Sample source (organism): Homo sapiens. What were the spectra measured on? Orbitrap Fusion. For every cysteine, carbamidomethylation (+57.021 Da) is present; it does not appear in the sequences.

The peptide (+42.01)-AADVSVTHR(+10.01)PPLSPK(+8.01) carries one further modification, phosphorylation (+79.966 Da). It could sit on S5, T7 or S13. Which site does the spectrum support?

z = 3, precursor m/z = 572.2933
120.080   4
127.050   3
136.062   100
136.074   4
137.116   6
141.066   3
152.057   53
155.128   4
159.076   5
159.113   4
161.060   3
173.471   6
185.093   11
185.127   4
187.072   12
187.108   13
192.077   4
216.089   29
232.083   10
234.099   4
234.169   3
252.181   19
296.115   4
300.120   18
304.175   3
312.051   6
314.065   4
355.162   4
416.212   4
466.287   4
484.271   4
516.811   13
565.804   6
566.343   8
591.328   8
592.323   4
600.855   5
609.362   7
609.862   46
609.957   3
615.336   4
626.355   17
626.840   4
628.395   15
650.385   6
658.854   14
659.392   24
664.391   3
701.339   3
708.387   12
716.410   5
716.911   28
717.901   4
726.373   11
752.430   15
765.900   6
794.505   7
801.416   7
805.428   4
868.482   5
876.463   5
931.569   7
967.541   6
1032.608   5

Take b11^2 at 592.323 and y6 at 726.373: this evidence fits S13 and not T7. Supporting ion data: y9^2 at 565.804, b11^2 at 592.323 and y6 at 726.373. Fit: S13, not S5. The modification lies on S13, hence (+42.01)-AADVSVTHR(+10.01)PPLS(+79.97)PK(+8.01).

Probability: 99%
Peak identities:
137.116 → y1-H2O
155.128 → y1
159.076 → AD-CO internal
159.113 → VS-CO internal
185.093 → b2
187.072 → AD internal
187.108 → VS internal
234.169 → y2-H2O
252.181 → y2
300.120 → b3
304.175 → HR(+10.01) internal
466.287 → y8-H3PO4^2
516.811 → y9-H3PO4^2
565.804 → y9^2
566.343 → y10-H3PO4^2
592.323 → b11^2
609.862 → y11-H3PO4^2
615.336 → y10^2
628.395 → y6-H3PO4
658.854 → y11^2
659.392 → y12-H3PO4^2
708.387 → y12^2
716.911 → y13-H3PO4^2
726.373 → y6
752.430 → y14-H3PO4^2
765.900 → y13^2
794.505 → y7-H3PO4
801.416 → y14^2
931.569 → y8-H3PO4
1032.608 → y9-H3PO4